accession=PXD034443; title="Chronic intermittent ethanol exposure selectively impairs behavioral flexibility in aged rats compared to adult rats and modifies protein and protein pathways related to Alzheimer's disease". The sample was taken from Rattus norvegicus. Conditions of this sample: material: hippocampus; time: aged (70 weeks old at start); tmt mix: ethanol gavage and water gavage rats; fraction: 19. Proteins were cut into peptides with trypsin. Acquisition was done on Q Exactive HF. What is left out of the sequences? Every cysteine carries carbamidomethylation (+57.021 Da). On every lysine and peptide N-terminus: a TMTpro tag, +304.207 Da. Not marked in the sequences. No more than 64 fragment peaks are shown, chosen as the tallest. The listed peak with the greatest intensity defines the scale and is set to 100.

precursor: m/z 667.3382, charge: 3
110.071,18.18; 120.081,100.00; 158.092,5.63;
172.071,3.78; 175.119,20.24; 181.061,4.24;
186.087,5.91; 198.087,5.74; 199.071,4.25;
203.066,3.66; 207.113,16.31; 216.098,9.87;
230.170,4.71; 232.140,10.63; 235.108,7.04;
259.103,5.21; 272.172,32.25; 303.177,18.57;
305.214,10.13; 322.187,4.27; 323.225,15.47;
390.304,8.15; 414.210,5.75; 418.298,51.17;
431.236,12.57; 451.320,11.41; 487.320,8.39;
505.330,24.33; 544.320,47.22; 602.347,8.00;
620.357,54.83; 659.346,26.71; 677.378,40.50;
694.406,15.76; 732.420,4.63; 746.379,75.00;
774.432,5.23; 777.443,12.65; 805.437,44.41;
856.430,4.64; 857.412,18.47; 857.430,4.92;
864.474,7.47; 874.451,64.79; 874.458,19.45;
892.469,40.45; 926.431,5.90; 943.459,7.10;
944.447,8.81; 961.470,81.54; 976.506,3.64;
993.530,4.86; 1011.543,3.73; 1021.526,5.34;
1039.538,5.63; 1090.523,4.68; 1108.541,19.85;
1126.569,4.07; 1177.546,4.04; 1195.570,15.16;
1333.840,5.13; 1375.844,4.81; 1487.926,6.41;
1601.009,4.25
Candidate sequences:
* LSDGQSFSQSDLQAGR (prob. 0.99)
Modified residues: only the fixed ones
Elemental formula: C77[13C]7H135N23[15N]2O31
Calculated mass: 1998.9931 Da
Precursor mass error: -0.2 ppm
Bonds covered: 15 of 15
Source protein: Chondroitin sulfate proteoglycan 4 (Cspg4, Q00657)
Organism: Rattus norvegicus
Observed mass: 1998.993 Da
Stretches of unproven order: none
What each peak is: 120.081 is immonium F; 158.092 is y(1)-NH3; 175.119 is y(1); 186.087 is GQ internal; 198.087 is QS-H2O internal; 203.066 is SD internal; 207.113 is SF-CO internal; 216.098 is QS internal; 232.140 is y(2); 235.108 is SF internal; 303.177 is y(3); 305.214 is cleaved tag; 390.304 is a(1); 414.210 is y(4)-NH3; 418.298 is b(1); 431.236 is y(4); 487.320 is b(2)-H2O; 505.330 is b(2); 544.320 is y(5); 602.347 is b(3)-H2O; 620.357 is b(3); 659.346 is y(6); 677.378 is b(4); 746.379 is y(7); 777.443 is a(5); 805.437 is b(5); 856.430 is y(8)-H2O; 857.412 is y(8)-NH3; 857.430 is y(8)-H2O isotope; 864.474 is a(6); 874.458 is b(6)-H2O; 892.469 is b(6); 943.459 is y(9)-H2O; 944.447 is y(9)-NH3; 961.470 is y(9); 1011.543 is a(7); 1021.526 is b(7)-H2O; 1039.538 is b(7); 1090.523 is y(10)-H2O; 1108.541 is y(10); 1126.569 is b(8); 1195.570 is y(11)